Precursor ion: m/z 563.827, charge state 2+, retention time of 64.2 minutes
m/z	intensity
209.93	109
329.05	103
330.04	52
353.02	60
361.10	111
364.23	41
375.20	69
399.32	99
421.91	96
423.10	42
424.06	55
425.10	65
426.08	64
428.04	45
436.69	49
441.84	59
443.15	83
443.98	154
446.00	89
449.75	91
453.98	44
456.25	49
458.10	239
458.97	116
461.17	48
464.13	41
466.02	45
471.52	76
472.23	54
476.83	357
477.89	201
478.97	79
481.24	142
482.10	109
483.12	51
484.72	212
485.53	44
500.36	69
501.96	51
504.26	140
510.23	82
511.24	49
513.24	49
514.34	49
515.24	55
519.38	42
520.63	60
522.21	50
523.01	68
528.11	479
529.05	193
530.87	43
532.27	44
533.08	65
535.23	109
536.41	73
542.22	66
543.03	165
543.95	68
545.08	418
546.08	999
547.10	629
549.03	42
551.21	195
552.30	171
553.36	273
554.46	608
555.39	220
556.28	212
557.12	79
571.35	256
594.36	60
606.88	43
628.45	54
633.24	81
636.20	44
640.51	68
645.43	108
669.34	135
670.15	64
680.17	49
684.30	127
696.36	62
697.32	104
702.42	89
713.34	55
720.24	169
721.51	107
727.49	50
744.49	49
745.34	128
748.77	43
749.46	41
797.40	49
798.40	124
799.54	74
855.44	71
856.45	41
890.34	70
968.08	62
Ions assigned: 329.05: y3 +PGR, 458.10: y4 +E, 571.35: y5 +I, 684.30: y6 +I, 797.40: y7 +L, 399.32: y7²⁺, 449.75: y8²⁺ +T, 443.15: b4, 669.34: b6 +II, 798.40: b7 +E, 425.10: b4-H2O, 554.46: precursor-H2O²⁺, 670.15: b6 13C, 799.54: b7 13C
Putative peptide: DLTLIIEPGR (prob. 0.99)
Mods: none
Formula: C50H87N13O16
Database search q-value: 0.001
Precursor neutral mass: 1125.639 Da
Order taken from the database: D1-L2, P8-R10

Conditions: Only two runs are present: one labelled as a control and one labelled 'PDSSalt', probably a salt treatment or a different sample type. Protein cleavage by trypsin. The technique used to fragment the peptides was CID. Fragment m/z values are accurate only to about 0.5.